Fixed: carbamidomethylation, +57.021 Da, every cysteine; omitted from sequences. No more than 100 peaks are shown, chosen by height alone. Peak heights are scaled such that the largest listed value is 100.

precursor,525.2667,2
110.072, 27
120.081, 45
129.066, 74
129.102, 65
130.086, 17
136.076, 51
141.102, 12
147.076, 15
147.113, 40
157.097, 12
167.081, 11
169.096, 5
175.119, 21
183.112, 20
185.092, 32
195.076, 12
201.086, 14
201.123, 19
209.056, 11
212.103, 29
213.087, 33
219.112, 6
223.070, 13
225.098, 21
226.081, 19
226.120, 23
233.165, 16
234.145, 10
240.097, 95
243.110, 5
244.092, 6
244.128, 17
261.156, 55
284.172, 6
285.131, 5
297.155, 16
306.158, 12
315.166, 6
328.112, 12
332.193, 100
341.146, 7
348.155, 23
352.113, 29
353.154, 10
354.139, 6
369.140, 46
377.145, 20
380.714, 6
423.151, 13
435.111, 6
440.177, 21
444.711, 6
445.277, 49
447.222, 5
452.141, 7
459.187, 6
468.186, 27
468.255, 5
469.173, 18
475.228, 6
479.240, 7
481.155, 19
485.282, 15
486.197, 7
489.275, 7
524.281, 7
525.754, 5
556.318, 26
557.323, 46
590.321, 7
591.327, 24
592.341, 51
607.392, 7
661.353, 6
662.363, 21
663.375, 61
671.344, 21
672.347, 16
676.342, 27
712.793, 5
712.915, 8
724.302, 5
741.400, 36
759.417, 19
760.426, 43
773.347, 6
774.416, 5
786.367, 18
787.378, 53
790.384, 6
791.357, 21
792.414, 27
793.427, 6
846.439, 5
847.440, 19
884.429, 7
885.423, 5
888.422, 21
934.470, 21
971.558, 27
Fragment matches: 147.11 is y1; 261.16 is y2; 332.19 is y3; 445.28 is y4; 592.34 is y5; 663.38 is y6; 792.41 is y7; 129.10 is y1-H2O; 130.09 is y1-NH3; 244.13 is y2-NH3; 315.17 is y3-NH3; 774.42 is y7-H2O; 240.10 is b2-H2O; 369.14 is b3-H2O; 440.18 is b4-H2O; 348.16 is internal-EAF; 120.08 is Imm-F
Proposed peptides:
#1 EQEAFIANK (0.99)
Modified residues: none; Molecular formula: C46H72N12O16; Calculated monoisotopic mass: 1048.5189 Da; Intensity explained: 35%; Measured neutral mass: 1048.519 Da
Probable co-eluting peptide: YPDDAPNVR [z=2] - 175.12 is y1; 485.28 is y4; 556.32 is y5; 671.34 is y6; 786.37 is y7

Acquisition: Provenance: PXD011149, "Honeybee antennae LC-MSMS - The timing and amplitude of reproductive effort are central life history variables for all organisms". In terms of species, the sample is from Apis mellifera. The sample was digested using trypsin. MS used: Q Exactive.